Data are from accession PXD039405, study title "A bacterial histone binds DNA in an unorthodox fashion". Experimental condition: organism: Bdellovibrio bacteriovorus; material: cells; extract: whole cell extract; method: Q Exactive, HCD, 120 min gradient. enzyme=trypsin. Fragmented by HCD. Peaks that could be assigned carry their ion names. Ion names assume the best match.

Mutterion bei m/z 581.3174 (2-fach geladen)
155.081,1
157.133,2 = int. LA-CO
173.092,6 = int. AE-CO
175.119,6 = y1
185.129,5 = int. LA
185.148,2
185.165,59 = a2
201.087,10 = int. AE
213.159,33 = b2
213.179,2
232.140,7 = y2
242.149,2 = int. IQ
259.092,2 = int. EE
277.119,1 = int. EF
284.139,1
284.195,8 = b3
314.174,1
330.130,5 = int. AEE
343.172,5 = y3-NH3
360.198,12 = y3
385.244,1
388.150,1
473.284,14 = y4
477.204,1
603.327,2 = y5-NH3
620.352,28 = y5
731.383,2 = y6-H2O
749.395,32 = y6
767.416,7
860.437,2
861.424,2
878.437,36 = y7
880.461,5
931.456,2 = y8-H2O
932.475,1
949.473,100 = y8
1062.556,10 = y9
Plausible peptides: {"VLAEEFIQGR": 0.99}
Elemental formula: C52H84N14O16
Calculated monoisotopic mass: 1160.6190 Da
Precursor error: +1.1 ppm
Matched intensity: 93%
Cleavages seen: 9 of 9
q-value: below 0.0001
Protein: D-alanine--D-alanine ligase (ddl, Q6MQ94)
Taxon: Bdellovibrio bacteriovorus
Measured neutral mass: 1160.620 Da
Residues the ladder does not order: none